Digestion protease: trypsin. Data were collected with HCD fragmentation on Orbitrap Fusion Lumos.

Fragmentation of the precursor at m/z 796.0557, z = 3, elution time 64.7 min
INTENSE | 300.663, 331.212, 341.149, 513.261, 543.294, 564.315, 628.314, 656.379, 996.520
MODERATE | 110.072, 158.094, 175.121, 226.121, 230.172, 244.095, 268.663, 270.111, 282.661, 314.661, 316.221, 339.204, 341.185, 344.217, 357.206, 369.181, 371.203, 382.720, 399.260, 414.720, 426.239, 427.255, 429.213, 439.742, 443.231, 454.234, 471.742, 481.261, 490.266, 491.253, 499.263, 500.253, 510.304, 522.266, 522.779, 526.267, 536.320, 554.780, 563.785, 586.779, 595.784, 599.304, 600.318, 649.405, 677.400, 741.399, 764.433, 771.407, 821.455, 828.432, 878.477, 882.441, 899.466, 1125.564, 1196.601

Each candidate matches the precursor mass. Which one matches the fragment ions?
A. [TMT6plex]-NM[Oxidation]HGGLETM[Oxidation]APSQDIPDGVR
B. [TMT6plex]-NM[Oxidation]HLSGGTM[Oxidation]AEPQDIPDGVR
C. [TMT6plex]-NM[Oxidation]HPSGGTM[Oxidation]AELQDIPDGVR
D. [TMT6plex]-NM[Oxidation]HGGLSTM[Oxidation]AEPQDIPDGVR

Choice B ([TMT6plex]-NM[Oxidation]HLSGGTM[Oxidation]AEPQDIPDGVR). Count of matched b and y ions: 10 for A, 21 for B, 10 for C and 16 for D.

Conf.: very strong
Identified fragments:
| m/z | ion |
|---|---|
| 331.212 | y3+ |
| 996.520 | y9+ |
| 656.379 | y6+ |
| 543.294 | y5+ |
| 628.314 | b3+ |
| 341.149 | internal-PQD |
| 513.261 | b8-H2O++ |
| 564.315 | b3-CH4SO+ |
| 175.121 | y1+ |
| 771.407 | y7+ |
| 314.661 | b3++ |
| 526.267 | y5-NH3+ |
| 677.400 | b4-CH4SO+ |
| 471.742 | b7++ |
| 741.399 | b4+ |
| 491.253 | b2+ |
| 344.217 | b1+ |
| 427.255 | b2-CH4SO+ |
| 899.466 | y8+ |
| 586.779 | b9-H2O++ |
| 522.266 | b8++ |
| 371.203 | b4++ |
| 226.121 | internal-PQ |
| 414.720 | b5++ |
| 764.433 | b5-CH4SO+ |
| 600.318 | a3+ |
| 878.477 | b7-CH4SO+ |
| 1196.601 | y11+ |
| 369.181 | internal-PDGV |
| 595.784 | b9++ |
| 316.221 | a1+ |
| 454.234 | internal-PQDI |
| 110.072 | immonium H |
| 882.441 | y8-NH3+ |
| 270.111 | internal-PDG |
| 1125.564 | y10+ |
| 443.231 | b6++ |
| 828.432 | b5+ |
| 158.094 | y1-NH3+ |
| 230.172 | tag ion |
| 244.095 | internal-QD |
| 821.455 | b6-CH4SO+ |
| 429.213 | y4-NH3+ |